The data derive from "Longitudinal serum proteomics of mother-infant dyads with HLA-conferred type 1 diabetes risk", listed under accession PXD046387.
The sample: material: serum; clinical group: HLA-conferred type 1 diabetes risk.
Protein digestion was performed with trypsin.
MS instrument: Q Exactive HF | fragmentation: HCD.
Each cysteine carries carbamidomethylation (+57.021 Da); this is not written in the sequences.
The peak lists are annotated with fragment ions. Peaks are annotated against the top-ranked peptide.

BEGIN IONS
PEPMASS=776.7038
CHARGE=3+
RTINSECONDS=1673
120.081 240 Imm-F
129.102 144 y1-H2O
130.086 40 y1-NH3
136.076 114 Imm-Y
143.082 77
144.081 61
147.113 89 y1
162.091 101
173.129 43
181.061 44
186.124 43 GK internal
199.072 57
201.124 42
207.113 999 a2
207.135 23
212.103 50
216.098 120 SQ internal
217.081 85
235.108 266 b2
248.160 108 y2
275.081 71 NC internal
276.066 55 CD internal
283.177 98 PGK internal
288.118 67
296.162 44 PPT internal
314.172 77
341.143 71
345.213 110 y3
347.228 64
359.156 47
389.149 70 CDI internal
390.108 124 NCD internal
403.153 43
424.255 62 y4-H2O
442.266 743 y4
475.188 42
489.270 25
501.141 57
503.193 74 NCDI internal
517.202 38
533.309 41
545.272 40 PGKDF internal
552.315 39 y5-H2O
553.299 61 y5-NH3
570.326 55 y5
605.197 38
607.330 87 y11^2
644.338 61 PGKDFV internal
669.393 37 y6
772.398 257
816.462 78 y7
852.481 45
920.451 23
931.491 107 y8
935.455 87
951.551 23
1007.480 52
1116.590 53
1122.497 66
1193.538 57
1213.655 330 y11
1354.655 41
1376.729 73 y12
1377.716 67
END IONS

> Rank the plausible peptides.
SFSQNCDIYPGKDFVQPPTK, probability 0.99

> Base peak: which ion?
The peak at m/z 207.113 comes from a2, that is, the first 2 residues (SF), charge 1+, minus CO.

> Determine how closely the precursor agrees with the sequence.
Calculation gives m/z 776.7037, hence an error of +0.1 ppm.

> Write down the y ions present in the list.
y1, y2, y3, y4, y5, y6, y7, y8, y11 and y12.

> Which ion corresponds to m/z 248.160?
The peak at m/z 248.160 is assigned to y2, which represents the last 2 residues (TK), charge 1+.